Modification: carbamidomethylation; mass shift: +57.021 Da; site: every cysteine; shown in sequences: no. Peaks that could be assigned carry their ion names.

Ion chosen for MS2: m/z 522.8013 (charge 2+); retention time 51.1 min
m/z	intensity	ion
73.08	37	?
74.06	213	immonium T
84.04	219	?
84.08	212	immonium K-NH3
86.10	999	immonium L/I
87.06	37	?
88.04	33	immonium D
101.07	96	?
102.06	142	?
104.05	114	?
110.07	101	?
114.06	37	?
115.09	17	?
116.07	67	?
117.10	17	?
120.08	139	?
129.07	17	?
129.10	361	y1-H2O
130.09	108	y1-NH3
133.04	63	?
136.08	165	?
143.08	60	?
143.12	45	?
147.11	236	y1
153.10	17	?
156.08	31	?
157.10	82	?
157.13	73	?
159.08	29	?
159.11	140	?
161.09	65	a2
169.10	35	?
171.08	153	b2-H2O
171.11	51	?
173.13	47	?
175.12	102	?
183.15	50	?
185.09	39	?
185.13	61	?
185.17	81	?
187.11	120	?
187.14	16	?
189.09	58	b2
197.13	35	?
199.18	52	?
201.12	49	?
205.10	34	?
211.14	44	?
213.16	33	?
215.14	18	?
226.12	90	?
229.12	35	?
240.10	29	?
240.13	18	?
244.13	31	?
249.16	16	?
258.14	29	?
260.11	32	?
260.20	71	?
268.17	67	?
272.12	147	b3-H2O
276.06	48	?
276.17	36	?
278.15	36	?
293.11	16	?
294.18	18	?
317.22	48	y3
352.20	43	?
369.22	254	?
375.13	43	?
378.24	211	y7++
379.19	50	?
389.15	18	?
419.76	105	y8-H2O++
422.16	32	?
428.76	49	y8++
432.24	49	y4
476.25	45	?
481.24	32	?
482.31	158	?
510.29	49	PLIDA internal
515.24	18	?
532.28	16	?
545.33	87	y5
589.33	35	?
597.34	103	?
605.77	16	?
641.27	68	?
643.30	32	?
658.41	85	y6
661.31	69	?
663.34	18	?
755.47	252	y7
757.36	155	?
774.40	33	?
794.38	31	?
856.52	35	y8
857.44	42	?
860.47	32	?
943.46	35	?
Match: STTPLIDAVK
Estimated confidence: 0.99
Close rivals: n/a
Monoisotopic mass: 1043.5863 Da; Precursor error: +1.7 ppm; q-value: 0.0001; Measured neutral mass: 1043.588 Da; Order taken from the database: S1-T2, A8-V9
Apparently also in the isolation window: VSVCDIPPR/2 at m/z 521.77, with 175.12 is y1, 187.11 is b2, 369.22 is y3, 482.31 is y4, 597.34 is y5, 757.36 is y6, 943.46 is y8

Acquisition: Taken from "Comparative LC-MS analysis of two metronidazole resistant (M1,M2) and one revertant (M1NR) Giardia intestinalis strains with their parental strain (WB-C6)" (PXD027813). The sample material stems from Giardia lamblia ATCC 50803. Protease for the digest: trypsin. Tandem mass spectra were obtained on Q Exactive Plus by means of HCD fragmentation.